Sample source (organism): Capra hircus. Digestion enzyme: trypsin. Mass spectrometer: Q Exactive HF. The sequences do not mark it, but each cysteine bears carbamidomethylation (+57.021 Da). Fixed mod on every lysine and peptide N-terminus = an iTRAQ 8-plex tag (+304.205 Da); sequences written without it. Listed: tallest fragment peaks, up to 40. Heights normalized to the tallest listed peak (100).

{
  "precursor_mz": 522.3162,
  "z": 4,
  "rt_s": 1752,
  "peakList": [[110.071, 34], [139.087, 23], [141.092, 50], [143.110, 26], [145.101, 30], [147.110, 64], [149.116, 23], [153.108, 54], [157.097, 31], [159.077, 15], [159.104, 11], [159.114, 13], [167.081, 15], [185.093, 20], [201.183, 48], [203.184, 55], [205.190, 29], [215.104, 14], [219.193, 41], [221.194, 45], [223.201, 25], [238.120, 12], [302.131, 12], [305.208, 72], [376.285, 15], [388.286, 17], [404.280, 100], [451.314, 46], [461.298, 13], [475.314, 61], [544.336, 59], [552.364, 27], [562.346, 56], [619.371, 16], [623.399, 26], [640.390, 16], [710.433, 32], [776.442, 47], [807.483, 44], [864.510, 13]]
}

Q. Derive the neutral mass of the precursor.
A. Using (m/z − 1.00728) × 4, the mass is 2085.236 Da.

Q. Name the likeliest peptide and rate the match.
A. VASVDAKPSATK (very strong)

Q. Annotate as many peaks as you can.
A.
int SVD 302.131
cleaved tag 305.208
a1 376.285
b1 404.280
y1 451.314
b2 475.314
b3-H2O 544.336
y2 552.364
b3 562.346
int DAK 619.371
y3 623.399
b7++ 640.390
y4 710.433
b5 776.442
y5 807.483